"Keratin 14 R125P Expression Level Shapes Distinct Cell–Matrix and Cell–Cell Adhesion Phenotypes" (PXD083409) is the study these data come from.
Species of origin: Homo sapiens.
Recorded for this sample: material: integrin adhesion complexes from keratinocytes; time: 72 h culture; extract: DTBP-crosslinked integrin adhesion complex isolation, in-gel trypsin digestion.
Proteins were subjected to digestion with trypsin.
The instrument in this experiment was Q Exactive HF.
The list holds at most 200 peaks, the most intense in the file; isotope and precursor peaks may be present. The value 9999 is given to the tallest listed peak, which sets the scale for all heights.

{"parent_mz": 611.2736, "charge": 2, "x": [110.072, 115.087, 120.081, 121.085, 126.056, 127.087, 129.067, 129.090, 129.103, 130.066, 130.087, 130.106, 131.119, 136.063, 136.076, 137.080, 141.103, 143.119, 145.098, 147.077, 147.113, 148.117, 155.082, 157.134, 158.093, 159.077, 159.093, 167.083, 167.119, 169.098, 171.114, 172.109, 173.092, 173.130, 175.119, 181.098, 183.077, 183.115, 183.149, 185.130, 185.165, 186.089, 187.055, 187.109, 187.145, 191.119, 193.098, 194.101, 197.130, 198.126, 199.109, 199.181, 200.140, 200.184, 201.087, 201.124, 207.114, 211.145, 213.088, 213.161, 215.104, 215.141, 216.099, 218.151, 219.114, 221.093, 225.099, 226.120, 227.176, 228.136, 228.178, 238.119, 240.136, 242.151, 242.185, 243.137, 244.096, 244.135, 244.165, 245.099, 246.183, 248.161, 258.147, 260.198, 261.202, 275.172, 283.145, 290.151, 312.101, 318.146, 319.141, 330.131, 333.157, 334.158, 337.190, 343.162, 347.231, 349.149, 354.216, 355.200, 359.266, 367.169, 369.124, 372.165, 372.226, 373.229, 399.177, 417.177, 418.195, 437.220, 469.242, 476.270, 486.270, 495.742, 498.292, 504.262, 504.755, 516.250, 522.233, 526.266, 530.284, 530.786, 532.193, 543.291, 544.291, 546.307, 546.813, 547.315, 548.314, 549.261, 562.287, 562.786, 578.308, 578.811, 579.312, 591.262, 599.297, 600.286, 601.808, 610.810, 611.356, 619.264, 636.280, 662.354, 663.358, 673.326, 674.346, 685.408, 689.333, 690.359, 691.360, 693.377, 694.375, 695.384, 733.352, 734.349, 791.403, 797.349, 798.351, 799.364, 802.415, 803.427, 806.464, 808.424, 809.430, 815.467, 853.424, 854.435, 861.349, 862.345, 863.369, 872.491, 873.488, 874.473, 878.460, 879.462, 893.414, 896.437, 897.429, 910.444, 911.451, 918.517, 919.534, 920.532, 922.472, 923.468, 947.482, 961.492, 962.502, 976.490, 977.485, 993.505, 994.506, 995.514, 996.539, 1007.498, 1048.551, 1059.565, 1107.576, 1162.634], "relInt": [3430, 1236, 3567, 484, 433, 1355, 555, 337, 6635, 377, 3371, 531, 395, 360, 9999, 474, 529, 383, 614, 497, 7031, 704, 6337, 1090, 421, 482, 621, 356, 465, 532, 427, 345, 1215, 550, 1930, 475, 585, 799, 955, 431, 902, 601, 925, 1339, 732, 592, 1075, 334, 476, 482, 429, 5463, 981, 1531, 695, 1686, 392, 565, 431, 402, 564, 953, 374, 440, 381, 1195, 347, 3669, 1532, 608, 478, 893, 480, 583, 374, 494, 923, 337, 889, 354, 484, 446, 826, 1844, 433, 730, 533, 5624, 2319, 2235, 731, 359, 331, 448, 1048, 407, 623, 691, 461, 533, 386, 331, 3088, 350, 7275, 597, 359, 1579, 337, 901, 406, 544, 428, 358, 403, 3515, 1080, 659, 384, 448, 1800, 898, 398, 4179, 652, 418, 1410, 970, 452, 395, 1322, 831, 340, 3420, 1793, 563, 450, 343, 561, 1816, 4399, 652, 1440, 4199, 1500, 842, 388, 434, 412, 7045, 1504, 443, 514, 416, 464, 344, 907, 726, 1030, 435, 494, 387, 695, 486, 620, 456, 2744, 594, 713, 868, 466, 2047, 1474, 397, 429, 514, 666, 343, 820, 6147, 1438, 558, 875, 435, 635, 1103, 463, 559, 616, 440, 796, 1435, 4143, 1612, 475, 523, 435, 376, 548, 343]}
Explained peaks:
- y(1) +K, 147.11
- y(2) +Q, 275.17
- y(3) +P, 372.23
- y(4) +N, 486.27
- y(5) +G, 543.29
- y(6) +F, 690.36
- y(7) +Y, 853.42
- y(8) +G, 910.44
- y(9) +P, 1007.50
- b(3) +C(pyrocam)AP, 312.10
- b(4) +G, 369.12
- b(5) +Y, 532.19
- y(1)-H2O, 129.10
- y(1)-NH3, 130.09
- y(2)-NH3, 258.15
- y(3)-H2O, 354.22
- y(3)-NH3, 355.20
- y(4)-NH3, 469.24
- y(5)-NH3, 526.27
- y(6)-NH3, 673.33
- y(8)-NH3, 893.41
- y(9)-NH3(2+), 495.74
- a(2), 187.06
- internal-APG, 226.12
- internal-PGY, 318.15
- internal-FGN, 319.14
- internal-PGYFG, 522.23
- internal-PGYFGN, 636.28
- imm F, 120.08
- imm Y, 136.08
- imm F M+1, 121.09
- y(1)-H2O M+1, 130.11
- imm Y M+1, 137.08
- y(1) M+1, 148.12
- y(3) M+1, 373.23
- y(5) M+1, 544.29
- y(6) M+1, 691.36
- y(7) M+1, 854.44
- y(8) M+1, 911.45
Shortlist:
- C(pyrocam)APGYFGNPQK - 75%
- something else - 25%
Neutral mass: 1220.533 Da